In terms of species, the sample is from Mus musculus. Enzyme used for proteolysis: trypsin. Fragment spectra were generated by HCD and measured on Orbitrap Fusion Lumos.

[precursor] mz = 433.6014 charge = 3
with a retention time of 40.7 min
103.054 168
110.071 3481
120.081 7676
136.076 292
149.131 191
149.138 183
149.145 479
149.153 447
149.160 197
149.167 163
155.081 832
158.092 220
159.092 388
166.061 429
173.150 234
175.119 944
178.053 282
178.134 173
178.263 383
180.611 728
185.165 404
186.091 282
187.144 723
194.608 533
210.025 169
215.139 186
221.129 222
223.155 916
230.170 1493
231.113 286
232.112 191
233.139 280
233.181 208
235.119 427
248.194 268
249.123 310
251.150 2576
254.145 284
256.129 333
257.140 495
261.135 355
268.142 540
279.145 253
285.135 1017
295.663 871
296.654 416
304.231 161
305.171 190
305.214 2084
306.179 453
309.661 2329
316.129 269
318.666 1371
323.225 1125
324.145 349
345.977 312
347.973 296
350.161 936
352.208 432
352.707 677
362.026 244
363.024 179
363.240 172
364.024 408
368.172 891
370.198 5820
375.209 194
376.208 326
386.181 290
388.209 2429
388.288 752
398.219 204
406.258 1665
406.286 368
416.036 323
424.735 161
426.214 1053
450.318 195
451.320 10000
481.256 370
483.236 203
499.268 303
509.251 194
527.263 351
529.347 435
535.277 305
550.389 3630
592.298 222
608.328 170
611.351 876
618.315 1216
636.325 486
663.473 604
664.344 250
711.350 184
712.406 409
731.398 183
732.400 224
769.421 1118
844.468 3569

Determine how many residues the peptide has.
Its length is 8 residues.

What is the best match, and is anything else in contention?
1) HLHFTLVK[TMTpro] - 98%

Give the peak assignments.
451.320 -> y1 | 120.081 -> imm F | 370.198 -> b3-H2O | 550.389 -> y2 | 110.071 -> imm H | 251.150 -> b2 | 388.209 -> b3 | 309.661 -> b5-H2O²⁺ | 305.214 -> tag ion | 318.666 -> b5²⁺ | 618.315 -> b5-H2O | 285.135 -> int. HF | 223.155 -> a2 | 368.172 -> int. HFT-H2O | 187.144 -> int. TL-CO | 663.473 -> y3 | 268.142 -> b4²⁺ | 194.608 -> b3²⁺ | 257.140 -> int. HF-CO | 636.325 -> b5 | 249.123 -> int. FT | 535.277 -> b4 | 499.268 -> int. LHFT | 386.181 -> int. HFT | 231.113 -> int. FT-H2O | 233.139 -> b2-H2O | 221.129 -> int. FT-CO | 398.219 -> int. LHF | 375.209 -> b6²⁺ | 215.139 -> int. TL | 731.398 -> b6-H2O | 608.328 -> a5

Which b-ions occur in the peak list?
b2, b3, b4, b5 and b6.

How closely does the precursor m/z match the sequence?
The error is -0.6 ppm relative to the theoretical m/z of 433.6017.

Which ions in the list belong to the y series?
y1, y2 and y3.